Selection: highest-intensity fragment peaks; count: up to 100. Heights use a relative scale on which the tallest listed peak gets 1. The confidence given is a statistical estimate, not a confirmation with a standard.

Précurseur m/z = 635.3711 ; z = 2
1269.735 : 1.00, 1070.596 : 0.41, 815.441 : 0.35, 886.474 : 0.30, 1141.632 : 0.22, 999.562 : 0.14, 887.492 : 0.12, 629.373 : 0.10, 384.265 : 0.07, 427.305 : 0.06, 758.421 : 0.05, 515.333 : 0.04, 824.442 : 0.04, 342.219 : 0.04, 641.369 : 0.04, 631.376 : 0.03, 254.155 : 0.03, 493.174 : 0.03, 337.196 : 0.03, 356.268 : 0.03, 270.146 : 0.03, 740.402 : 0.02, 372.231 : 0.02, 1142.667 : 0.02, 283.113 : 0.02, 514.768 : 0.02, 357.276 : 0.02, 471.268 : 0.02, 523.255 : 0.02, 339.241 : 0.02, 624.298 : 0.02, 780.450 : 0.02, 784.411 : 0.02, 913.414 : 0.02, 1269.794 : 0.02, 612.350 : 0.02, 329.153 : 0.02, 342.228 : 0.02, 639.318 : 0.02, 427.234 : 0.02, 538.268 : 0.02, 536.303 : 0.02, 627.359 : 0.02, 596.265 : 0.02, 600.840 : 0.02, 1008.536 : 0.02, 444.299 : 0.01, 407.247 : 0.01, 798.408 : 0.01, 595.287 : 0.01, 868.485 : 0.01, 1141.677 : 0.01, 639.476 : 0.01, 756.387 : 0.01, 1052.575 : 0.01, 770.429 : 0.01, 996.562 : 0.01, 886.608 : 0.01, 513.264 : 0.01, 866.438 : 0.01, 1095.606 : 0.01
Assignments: b(3)-17 (254.155), a(4) (356.268), b(4) (384.265), y(4) (444.299), y(5) (515.333), y(6)-17 (612.350), y(6) (629.373), b(7) (641.369), y(7)-18 (740.402), y(7) (758.421), y(8)-17 (798.408), y(8) (815.441), b(10)-17 (866.438), y(9) (886.474), b(11) (996.562), y(10) (999.562), y(11)-18 (1052.575), y(11) (1070.596), b(12) (1095.606), y(12) (1141.632), prec (1269.735)
Ranking: {"KAAIAGENAGLVR": "99%"}
Formula: C54H96N18O17
Mass error: +6.0 ppm
Matched intensity: 76%
Bonds covered: 11 of 12
Precursor neutral mass: 1268.728 Da

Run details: The protease here was trypsin.